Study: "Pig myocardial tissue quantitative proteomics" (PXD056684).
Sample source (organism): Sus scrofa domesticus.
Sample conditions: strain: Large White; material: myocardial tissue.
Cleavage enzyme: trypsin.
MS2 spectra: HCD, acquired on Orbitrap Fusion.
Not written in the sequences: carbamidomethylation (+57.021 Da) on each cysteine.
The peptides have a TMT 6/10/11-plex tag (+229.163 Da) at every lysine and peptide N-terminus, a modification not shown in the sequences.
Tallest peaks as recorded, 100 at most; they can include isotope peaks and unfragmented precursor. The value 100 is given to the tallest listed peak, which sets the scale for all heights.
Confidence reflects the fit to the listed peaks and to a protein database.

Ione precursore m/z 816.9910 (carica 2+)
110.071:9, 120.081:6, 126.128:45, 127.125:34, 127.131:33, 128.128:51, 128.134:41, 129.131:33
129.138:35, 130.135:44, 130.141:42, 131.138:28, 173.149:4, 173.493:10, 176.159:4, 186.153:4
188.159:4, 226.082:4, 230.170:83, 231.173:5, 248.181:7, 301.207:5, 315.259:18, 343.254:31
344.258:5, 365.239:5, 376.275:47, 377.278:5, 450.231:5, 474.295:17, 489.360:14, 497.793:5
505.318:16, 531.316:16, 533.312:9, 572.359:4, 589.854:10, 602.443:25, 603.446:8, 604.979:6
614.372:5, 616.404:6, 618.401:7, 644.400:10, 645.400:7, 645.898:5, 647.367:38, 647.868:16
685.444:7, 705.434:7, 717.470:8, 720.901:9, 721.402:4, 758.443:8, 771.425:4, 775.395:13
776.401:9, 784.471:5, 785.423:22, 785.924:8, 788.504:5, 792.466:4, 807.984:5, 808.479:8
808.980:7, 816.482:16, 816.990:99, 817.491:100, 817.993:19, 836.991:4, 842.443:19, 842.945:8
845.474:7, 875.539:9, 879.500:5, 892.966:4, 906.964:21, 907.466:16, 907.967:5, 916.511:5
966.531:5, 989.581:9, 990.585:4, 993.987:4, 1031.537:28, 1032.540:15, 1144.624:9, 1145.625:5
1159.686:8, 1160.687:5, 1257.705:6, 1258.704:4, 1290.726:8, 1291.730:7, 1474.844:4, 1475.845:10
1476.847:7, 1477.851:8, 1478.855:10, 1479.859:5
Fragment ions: {"376.275": "y1", "489.360": "y2", "602.443": "y3", "717.470": "y4", "788.504": "y5", "875.539": "y6", "989.581": "y7", "1159.686": "y9", "1290.726": "y10", "343.254": "b1", "474.295": "b2", "531.316": "b3", "644.400": "b4", "758.443": "b5", "845.474": "b6", "916.511": "b7", "1031.537": "b8", "1144.624": "b9", "1257.705": "b10", "315.259": "a1", "616.404": "a4", "807.984": "parent-H2O²⁺", "808.479": "parent-NH3²⁺", "816.990": "parent²⁺", "230.170": "tag ion", "126.128": "reporter", "127.125": "reporter", "127.131": "reporter", "128.128": "reporter", "128.134": "reporter", "129.131": "reporter", "129.138": "reporter", "130.135": "reporter", "130.141": "reporter", "131.138": "reporter", "231.173": "tag ion 13C", "344.258": "b1 13C", "377.278": "y1 13C", "603.446": "y3 13C", "645.400": "b4 13C", "808.980": "parent-NH3²⁺ 13C", "817.491": "parent²⁺ 13C", "817.993": "parent²⁺ 13C2", "990.585": "y7 13C", "1032.540": "b8 13C", "1145.625": "b9 13C", "1160.687": "y9 13C", "1258.704": "b10 13C", "1291.730": "y10 13C"}
Top hit: LMGLNSADLLK, probability 0.99
Formula: C67[13C]8H131N15[15N]2O20S; Error: -0.7 ppm; Matched intensity: 71%; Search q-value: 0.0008; Order not shown by the fragments: none